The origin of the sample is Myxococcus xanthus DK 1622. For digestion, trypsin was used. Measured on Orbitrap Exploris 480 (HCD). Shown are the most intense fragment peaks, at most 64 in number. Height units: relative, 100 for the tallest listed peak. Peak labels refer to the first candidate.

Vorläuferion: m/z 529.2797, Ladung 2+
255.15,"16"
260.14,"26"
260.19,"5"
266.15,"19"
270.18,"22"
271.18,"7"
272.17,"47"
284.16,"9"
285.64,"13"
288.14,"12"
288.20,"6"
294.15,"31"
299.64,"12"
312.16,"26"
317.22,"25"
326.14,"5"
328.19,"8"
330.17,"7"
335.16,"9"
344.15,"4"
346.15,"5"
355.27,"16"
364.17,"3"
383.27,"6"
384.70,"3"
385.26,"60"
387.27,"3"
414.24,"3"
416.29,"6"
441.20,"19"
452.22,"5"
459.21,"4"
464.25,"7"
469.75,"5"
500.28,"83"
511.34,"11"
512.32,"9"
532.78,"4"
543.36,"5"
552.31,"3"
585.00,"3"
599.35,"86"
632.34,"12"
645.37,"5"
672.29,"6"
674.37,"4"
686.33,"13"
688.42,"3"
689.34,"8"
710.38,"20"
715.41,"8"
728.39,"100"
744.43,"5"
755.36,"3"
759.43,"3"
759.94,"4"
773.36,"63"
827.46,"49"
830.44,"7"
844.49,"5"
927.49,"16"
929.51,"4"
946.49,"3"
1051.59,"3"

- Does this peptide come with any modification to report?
  No, nothing to report.

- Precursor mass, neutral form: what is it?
  From (m/z − 1.00728) × 2 we get 1056.545 Da.

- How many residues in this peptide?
  9 amino acid residues.

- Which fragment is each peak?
  728.39 is y6, 599.35 is y5, 500.28 is y4, 385.26 is y3, 827.46 is y7, 272.17 is y2, 312.16 is b3-H2O, 710.38 is y6-H2O, 441.20 is b4-H2O, 255.15 is y2-NH3, 328.19 is internal VEV, 330.17 is b3, 326.14 is internal EVD-H2O, 344.15 is internal EVD, 459.21 is b4, 414.24 is y7++

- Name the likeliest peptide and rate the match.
  ETVEVDLPR (0.99)
Probably co-isolated: HPEPHAVLGIHPDGDGVVIR, charge 4, m/z 529.53; its peaks: 288.20 is y2, 364.17 is b3, 543.36 is y5, 715.41 is y7, 830.44 is y8, 927.49 is y9